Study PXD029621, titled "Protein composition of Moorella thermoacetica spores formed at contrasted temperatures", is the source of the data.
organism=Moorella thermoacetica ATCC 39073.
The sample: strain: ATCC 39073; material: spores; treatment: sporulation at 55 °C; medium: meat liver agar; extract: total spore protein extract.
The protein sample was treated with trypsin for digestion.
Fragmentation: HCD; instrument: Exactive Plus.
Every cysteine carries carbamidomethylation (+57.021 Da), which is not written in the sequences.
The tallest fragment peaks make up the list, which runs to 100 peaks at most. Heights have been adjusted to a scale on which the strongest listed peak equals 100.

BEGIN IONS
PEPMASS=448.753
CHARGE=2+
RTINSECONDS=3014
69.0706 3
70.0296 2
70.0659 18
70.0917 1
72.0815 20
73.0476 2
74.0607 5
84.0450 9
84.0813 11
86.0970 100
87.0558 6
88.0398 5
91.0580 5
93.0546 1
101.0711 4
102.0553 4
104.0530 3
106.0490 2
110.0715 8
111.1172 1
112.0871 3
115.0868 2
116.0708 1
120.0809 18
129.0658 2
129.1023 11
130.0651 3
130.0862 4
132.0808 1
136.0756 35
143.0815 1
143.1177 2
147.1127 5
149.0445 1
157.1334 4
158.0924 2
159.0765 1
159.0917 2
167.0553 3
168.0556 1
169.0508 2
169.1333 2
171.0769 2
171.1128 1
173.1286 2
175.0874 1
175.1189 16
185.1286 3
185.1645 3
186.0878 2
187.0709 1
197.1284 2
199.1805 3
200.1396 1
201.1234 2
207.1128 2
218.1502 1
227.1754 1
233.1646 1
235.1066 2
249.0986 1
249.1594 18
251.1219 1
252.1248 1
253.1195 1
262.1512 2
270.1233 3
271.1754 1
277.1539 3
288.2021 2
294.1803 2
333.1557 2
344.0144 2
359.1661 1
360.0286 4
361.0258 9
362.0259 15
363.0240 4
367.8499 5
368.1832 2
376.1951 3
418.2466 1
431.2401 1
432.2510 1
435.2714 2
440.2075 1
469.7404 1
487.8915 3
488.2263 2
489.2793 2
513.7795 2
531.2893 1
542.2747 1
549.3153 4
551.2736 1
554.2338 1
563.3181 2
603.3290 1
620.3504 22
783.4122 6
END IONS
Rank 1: LYANFLR
Assignment confidence: 0.99
Mods: none; Elemental formula: C43H65N11O10; Matched intensity: 50%; Bonds covered: 6 of 6
Assignments:
86.10,imm L/I
136.08,imm Y
620.35,y5
120.08,imm F
249.16,a2
175.12,y1
783.41,y6
87.06,imm N
549.32,y4
277.15,b2
112.09,imm R-NH3
158.09,y1-NH3
333.16,int. ANF
435.27,y3
288.20,y2
235.11,int. YA
207.11,int. YA-CO
186.09,int. AN
271.18,y2-NH3
418.25,y3-NH3
603.33,y5-NH3